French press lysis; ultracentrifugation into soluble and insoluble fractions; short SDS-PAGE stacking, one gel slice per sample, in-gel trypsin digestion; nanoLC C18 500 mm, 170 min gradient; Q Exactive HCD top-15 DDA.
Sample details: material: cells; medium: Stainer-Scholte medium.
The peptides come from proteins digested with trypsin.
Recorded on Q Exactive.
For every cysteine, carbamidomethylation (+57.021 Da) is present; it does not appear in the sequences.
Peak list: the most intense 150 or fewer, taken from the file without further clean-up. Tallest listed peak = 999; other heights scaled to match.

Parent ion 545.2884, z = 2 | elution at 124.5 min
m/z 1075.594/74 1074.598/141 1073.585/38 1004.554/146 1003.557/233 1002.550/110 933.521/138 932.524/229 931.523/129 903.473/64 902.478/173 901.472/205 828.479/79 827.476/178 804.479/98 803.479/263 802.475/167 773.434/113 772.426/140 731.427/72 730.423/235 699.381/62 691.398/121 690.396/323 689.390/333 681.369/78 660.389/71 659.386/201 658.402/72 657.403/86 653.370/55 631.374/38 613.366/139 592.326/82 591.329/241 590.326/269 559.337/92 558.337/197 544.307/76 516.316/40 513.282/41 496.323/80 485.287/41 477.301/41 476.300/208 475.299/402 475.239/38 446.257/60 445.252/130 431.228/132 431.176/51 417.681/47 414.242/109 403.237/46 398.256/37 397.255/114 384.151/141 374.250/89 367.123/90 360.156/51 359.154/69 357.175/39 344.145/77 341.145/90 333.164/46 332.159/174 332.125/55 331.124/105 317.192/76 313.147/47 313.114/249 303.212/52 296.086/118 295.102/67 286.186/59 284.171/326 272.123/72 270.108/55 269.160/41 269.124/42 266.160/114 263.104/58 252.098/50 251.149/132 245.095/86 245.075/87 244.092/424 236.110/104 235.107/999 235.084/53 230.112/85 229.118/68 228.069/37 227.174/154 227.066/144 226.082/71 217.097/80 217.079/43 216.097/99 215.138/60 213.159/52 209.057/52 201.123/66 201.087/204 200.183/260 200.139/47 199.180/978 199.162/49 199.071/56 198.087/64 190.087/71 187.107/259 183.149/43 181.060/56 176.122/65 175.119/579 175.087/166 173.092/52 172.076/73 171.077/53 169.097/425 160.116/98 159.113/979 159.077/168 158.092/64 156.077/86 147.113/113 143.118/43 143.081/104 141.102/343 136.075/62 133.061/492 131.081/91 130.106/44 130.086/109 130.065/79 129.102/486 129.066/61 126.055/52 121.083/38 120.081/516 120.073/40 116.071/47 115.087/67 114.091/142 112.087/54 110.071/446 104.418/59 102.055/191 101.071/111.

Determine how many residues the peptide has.
9 residues in total.

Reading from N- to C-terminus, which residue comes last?
K, lysine.

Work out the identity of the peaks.
y1 at 147.11, y2 at 284.17, y3 at 397.26, y4 at 496.32, y5 at 659.39, y6 at 730.42, y7 at 827.48, y7²⁺ at 414.24, b2 at 263.10, y1-H2O at 129.10, y1-NH3 at 130.09, y2-H2O at 266.16, a2 at 235.11, a3 at 332.16, internal-PAYV at 431.23, internal-YVLH at 513.28, internal-PAYVLH at 681.37, Imm-H at 110.07, Imm-F at 120.08, Imm-Y at 136.08, Imm-F+i at 121.08, y1-H2O+i at 130.11, a2+i at 236.11, a3+i at 333.16, y3+i at 398.26, y5+i at 660.39, y6+i at 731.43, y7+i at 828.48

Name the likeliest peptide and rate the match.
DFPAYVLHK
Match probability: 99%
Further peaks fit a co-eluting peptide: LIDQSAAEIVDTAKR/3 at m/z 543.96, with y1 at 175.12, b2 at 227.17, y2 at 303.21, y3 at 374.25, y4 at 475.30, y5 at 590.33, y6 at 689.39, y7 at 802.48, y8 at 931.52, y9 at 1002.55